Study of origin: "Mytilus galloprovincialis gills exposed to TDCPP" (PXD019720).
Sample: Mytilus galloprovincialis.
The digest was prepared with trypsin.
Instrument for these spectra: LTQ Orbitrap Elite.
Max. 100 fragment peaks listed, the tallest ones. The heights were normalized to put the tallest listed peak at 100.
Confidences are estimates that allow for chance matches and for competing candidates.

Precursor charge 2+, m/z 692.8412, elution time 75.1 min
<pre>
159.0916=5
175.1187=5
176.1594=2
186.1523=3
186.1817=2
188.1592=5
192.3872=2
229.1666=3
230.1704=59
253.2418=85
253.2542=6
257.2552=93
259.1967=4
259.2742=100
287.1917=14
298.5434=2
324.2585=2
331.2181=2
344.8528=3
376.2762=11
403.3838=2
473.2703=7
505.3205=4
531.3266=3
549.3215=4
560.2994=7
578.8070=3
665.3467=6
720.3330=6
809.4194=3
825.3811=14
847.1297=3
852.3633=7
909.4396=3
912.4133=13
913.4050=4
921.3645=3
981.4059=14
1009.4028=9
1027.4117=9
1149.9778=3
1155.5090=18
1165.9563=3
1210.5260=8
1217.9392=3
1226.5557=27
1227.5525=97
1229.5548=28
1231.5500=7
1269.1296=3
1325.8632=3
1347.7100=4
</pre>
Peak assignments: 159.0916 imm W; 230.1704 tag ion; 259.1967 a1; 287.1917 b1; 376.2762 y1; 473.2703 b2; 505.3205 y2; 560.2994 b3; 665.3467 y3; 720.3330 b4; 825.3811 y4; 912.4133 y5; 981.4059 a6; 1009.4028 b6
Peptide call: [+229.1629]-GWSC[+57.0215]C[+57.0215]EK[+229.1629], 90%
Mods: a TMT 6/10/11-plex tag on the N-terminus, carbamidomethylation on C4, carbamidomethylation on C5 and a TMT 6/10/11-plex tag on K7
Formula: C53[13C]8H95N13[15N]2O17S2
Theoretical neutral mass: 1383.6681 Da
Precursor mass error: -0.2 ppm
Backbone bonds with an ion: 6 of 6
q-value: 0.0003
Species: Mytilus galloprovincialis
Order taken from the database: none